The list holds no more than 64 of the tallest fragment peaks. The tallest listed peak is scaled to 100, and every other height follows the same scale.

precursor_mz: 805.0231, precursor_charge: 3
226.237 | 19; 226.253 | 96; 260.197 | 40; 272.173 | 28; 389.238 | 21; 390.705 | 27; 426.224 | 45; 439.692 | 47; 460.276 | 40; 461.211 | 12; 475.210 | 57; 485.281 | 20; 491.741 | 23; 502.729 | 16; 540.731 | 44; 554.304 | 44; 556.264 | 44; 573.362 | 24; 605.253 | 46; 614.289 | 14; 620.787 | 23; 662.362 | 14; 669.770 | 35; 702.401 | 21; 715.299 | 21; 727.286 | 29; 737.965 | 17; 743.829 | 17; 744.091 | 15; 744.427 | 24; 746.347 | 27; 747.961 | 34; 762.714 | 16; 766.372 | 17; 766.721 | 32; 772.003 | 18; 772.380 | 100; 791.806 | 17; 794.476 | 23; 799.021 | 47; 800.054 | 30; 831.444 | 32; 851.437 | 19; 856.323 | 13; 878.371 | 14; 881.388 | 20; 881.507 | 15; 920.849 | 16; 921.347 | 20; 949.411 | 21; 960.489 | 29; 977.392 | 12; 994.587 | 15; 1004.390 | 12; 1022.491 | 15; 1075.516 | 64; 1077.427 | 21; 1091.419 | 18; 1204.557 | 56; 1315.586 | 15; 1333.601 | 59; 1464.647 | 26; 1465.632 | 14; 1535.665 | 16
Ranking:
1. KRAES[Phospho]PEAMEEDEEEIAEIK (0.99)
PTMs: phosphorylation on S5
Calculated monoisotopic mass: 2412.0404 Da
Mass error: +2.9 ppm
Matched intensity: 63%
Cleavages seen: 14 of 19
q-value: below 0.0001
Neutral mass: 2412.047 Da
Order not fixed by the main ion series: K1-E4, P6-E7, I19-K20
Annotation: 260.197 y2, 389.238 y3, 390.705 b7-H3PO4++, 426.224 b8-H3PO4++, 439.692 b7++, 460.276 y4, 475.210 b8++, 485.281 b4, 491.741 b9-H3PO4++, 540.731 b9++, 554.304 b5-H3PO4, 556.264 b10-H3PO4++, 573.362 y5, 605.253 b10++, 620.787 b11-H3PO4++, 669.770 b11++, 702.401 y6, 727.286 b12++, 791.806 b13++, 799.021 precursor-H2O+++, 831.444 y7, 851.437 b8-H3PO4, 856.323 b14++, 878.371 b7, 881.388 y15++, 920.849 b15++, 921.347 b15++ iso1, 949.411 b8, 960.489 y8, 977.392 b16++, 1004.390 b17-NH3++, 1075.516 y9, 1077.427 b18++, 1204.557 y10, 1315.586 y11-H2O, 1333.601 y11, 1464.647 y12, 1535.665 y13

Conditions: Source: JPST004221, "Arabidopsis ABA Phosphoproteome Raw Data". Sample organism: Arabidopsis thaliana. Recorded for this sample: strain: Col-0; genotype: wild type; material: root; treatment: abscisic acid (ABA); dose: 50 µM; time: 0 min; extract: phosphopeptide enrichment (HAMMOC). Proteins were proteolysed with trypsin. Fragmentation by HCD; spectra measured on Q Exactive.